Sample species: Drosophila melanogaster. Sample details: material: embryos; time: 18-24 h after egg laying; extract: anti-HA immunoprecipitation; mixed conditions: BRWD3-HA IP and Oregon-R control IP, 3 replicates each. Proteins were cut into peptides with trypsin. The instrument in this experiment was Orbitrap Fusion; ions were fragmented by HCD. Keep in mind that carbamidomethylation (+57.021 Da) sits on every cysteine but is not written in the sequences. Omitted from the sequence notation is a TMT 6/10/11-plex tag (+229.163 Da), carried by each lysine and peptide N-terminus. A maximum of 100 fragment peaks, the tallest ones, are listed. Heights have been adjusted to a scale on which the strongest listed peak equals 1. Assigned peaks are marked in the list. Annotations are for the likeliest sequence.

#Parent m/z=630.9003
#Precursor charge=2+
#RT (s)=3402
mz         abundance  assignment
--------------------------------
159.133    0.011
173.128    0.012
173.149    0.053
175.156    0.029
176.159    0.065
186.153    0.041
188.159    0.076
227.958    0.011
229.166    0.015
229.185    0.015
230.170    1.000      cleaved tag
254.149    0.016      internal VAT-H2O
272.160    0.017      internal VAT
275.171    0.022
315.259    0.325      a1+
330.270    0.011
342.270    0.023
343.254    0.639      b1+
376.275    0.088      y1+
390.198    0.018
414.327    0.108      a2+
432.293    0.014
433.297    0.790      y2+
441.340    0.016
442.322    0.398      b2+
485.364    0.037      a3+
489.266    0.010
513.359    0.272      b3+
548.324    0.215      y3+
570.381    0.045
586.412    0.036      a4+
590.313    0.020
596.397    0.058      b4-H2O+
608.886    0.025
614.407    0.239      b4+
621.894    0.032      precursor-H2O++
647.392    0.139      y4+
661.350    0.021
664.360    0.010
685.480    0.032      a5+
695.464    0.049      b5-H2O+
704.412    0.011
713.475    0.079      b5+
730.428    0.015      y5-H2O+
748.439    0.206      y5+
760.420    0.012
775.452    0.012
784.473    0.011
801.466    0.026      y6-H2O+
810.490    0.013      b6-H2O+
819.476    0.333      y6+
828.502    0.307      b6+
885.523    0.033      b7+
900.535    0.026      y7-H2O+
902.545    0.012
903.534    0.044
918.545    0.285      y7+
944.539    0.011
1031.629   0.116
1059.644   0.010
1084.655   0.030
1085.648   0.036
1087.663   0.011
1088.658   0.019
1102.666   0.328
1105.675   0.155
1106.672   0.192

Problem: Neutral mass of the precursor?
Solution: 1259.786 Da = 2 × (m/z − 1.00728).

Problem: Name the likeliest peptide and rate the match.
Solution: LVATVDGK
Chance of being right: 0.99